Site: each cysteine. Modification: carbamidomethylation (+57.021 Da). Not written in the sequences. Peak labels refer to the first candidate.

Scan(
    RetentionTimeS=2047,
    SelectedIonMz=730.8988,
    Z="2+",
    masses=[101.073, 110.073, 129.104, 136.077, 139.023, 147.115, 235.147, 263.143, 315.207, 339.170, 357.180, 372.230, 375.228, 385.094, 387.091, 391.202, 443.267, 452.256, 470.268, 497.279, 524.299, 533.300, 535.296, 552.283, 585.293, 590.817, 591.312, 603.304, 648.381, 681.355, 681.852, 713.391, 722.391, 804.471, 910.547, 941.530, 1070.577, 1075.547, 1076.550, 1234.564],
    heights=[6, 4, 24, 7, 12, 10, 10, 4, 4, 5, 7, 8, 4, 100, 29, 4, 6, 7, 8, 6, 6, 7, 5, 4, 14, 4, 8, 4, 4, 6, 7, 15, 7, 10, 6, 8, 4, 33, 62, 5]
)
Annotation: 147.115 is y1 +K; 315.207 is y3 +PA; 372.230 is y4 +G; 535.296 is y5 +Y; 648.381 is y6 +L; 804.471 is y8 +GV; 941.530 is y9 +H; 1070.577 is y10 +E; 681.355 is y12++ +YQ; 263.143 is b2 +VY; 391.202 is b3 +Q; 129.104 is y1-H2O; 590.817 is y11-H2O++; 591.312 is y11-NH3++; 235.147 is a2; 101.073 is imm(Q); 110.073 is imm(H); 136.077 is imm(Y); 681.852 is y12++ M+1
Match: VYQEHGVLYGPAK
ID confidence: 90%
PTMs: none | Share of listed intensity explained: 28% | Organism: Carnobacterium maltaromaticum | Order not shown by the fragments: G6-V7, P11-A12

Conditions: Recorded for this sample: material: bacterial cells; medium: meat simulation medium; time: exponential growth phase. Proteins were subjected to digestion with trypsin. The fragmentation method was HCD, and the measurements were made on Q Exactive HF-X.